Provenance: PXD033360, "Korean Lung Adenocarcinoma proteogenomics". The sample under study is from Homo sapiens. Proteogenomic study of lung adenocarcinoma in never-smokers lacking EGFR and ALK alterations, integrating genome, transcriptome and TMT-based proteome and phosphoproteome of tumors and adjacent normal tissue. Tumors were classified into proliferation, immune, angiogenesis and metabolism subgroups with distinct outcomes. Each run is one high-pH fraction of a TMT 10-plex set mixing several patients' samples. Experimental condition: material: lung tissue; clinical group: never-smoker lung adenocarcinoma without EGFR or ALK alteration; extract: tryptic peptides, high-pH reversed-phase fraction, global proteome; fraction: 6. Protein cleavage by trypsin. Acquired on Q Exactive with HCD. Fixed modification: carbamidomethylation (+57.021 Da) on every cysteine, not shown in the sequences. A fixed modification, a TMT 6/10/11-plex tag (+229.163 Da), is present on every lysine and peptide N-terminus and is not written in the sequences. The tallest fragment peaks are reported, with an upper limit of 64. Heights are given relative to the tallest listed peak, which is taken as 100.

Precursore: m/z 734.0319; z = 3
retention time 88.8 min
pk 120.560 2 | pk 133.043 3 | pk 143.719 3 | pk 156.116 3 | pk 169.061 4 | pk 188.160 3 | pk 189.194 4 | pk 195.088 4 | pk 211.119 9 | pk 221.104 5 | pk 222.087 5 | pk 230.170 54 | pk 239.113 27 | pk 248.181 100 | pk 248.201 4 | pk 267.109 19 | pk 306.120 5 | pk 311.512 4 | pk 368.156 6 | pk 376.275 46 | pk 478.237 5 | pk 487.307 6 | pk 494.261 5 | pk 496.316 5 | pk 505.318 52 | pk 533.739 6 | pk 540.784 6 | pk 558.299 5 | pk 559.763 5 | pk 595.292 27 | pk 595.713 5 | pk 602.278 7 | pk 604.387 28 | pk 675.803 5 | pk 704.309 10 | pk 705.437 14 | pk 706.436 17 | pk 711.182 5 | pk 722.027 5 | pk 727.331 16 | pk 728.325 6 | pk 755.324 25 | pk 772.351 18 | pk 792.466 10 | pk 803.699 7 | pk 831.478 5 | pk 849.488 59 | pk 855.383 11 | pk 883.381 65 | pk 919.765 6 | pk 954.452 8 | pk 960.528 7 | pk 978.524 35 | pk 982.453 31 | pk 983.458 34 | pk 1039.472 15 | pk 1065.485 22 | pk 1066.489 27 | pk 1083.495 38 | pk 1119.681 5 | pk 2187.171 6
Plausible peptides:
1) SYSCQVMHEGSTVEK - 0.99
Modified residues: only the fixed ones | Monoisotopic mass: 2199.0706 Da | Intensity explained: 37% | Cleavages seen: 11 of 14 | Organism: Homo sapiens | Measured neutral mass: 2199.074 Da
Fragment assignments:
pk 120.560 2 ? | pk 133.043 3 imm C(cam) | pk 143.719 3 ? | pk 156.116 3 ? | pk 169.061 4 ? | pk 188.160 3 ? | pk 189.194 4 ? | pk 195.088 4 ? | pk 211.119 9 ? | pk 221.104 5 ? | pk 222.087 5 ? | pk 230.170 54 cleaved tag | pk 239.113 27 ? | pk 248.181 100 ? | pk 248.201 4 ? | pk 267.109 19 ? | pk 306.120 5 ? | pk 311.512 4 ? | pk 368.156 6 ? | pk 376.275 46 y1 | pk 478.237 5 ? | pk 487.307 6 y2-H2O | pk 494.261 5 ? | pk 496.316 5 ? | pk 505.318 52 y2 | pk 533.739 6 ? | pk 540.784 6 ? | pk 558.299 5 y8++ | pk 559.763 5 ? | pk 595.292 27 ? | pk 595.713 5 ? | pk 602.278 7 ? | pk 604.387 28 y3 | pk 675.803 5 ? | pk 704.309 10 ? | pk 705.437 14 y4 | pk 706.436 17 ? | pk 711.182 5 ? | pk 722.027 5 ? | pk 727.331 16 b4 | pk 728.325 6 ? | pk 755.324 25 ? | pk 772.351 18 ? | pk 792.466 10 y5 | pk 803.699 7 ? | pk 831.478 5 y6-H2O | pk 849.488 59 y6 | pk 855.383 11 b5 | pk 883.381 65 ? | pk 919.765 6 ? | pk 954.452 8 b6 | pk 960.528 7 y7-H2O | pk 978.524 35 y7 | pk 982.453 31 ? | pk 983.458 34 ? | pk 1039.472 15 ? | pk 1065.485 22 ? | pk 1066.489 27 ? | pk 1083.495 38 ? | pk 1119.681 5 ? | pk 2187.171 6 ?